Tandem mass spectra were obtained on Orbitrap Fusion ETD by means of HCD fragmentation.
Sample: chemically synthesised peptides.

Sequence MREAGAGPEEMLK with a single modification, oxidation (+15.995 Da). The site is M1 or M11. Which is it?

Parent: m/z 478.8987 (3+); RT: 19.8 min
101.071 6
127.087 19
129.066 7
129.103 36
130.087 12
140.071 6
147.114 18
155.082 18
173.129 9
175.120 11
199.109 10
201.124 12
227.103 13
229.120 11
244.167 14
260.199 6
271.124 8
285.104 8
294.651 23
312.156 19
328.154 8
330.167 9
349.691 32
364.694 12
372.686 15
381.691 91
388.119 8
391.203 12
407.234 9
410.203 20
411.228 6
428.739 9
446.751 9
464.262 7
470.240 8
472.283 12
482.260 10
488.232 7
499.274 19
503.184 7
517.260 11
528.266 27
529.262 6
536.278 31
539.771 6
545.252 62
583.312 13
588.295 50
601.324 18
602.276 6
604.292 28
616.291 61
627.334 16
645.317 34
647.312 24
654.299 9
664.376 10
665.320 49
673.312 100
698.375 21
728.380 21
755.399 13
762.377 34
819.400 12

The modification is located at M11, i.e. MREAGAGPEEM(ox)LK. M11, not M1, is consistent with y6++ at 381.691, b5 at 545.252 and b7 at 673.312.

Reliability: near certain
Annotation: 673.312: b7 | 381.691: y6++ | 545.252: b5 | 616.291: b6 | 588.295: a6 | 665.320: y5 | 129.103: y1-H2O | 645.317: a7 | 762.377: y6 | 349.691: y6-CH4SO++ | 536.278: y4 | 647.312: y5-H2O | 698.375: y6-CH4SO | 410.203: y7++ | 127.087: internal GP-CO | 601.324: y5-CH4SO | 147.114: y1 | 155.082: internal GP | 372.686: y6-H2O++ | 227.103: internal PE | 755.399: y7-CH4SO | 819.400: y7 | 472.283: y4-CH4SO | 130.087: y1-NH3 | 517.260: a5 | 199.109: internal PE-CO | 407.234: y3 | 271.124: b2-NH3 | 328.154: b7-H2O++ | 129.066: internal AG | 503.184: internal PEEM(ox) | 488.232: b4 | 101.071: internal AG-CO | 260.199: y2